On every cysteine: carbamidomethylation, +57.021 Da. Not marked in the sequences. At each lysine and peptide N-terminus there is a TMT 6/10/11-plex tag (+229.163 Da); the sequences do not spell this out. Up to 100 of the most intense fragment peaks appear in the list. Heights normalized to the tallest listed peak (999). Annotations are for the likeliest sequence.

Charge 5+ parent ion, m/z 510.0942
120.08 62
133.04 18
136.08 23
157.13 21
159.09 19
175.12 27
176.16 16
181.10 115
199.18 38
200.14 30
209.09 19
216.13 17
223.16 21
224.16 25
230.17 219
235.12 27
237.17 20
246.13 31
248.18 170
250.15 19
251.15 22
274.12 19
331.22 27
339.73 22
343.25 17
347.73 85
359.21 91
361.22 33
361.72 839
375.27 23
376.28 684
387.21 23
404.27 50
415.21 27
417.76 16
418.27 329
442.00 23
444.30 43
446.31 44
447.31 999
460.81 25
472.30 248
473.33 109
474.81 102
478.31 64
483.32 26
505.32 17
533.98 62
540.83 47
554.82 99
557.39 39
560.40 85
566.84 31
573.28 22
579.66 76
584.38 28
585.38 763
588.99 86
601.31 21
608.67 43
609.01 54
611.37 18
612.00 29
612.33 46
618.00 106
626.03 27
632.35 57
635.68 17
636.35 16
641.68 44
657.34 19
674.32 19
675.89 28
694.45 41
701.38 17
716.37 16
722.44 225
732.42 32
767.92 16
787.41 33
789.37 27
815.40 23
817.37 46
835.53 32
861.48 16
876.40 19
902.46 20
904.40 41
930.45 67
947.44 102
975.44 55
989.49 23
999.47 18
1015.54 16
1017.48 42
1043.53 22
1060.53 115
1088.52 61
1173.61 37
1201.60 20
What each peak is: y1 376.28 | y2 447.31 | y2(2+) 224.16 | y3 560.40 | y14(3+) 609.01 | b1 359.21 | b2 472.30 | b3 585.38 | b4 722.44 | b4(2+) 361.72 | b5 835.53 | b5(2+) 418.27 | b6(2+) 474.81 | b7(2+) 554.82 | b8(2+) 611.37 | b9(2+) 675.89 | a1 331.22 | a2 444.30 | a3 557.39 | a4 694.45 | int(IH-CO) 223.16 | int(PH) 235.12 | int(LC-CO) 246.13 | int(IH) 251.15 | int(LC) 274.12 | int(LLC) 387.21 | imm C(cam) 133.04 | intact tag 230.17
Assignment: EIIHLLCIEPM(ox)PHSAIAK, probability 90%
Elemental formula: C109[13C]8H194N26[15N]2O30S2; Calculated mass: 2545.4166 Da; Precursor mass error: +7.1 ppm; Intensity explained: 64%; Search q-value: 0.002; Observed mass: 2545.435 Da

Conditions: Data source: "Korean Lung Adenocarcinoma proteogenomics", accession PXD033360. Sample source (organism): Homo sapiens. The digest was prepared with trypsin. The peptide ions were fragmented by HCD; the mass spectrometer was Q Exactive.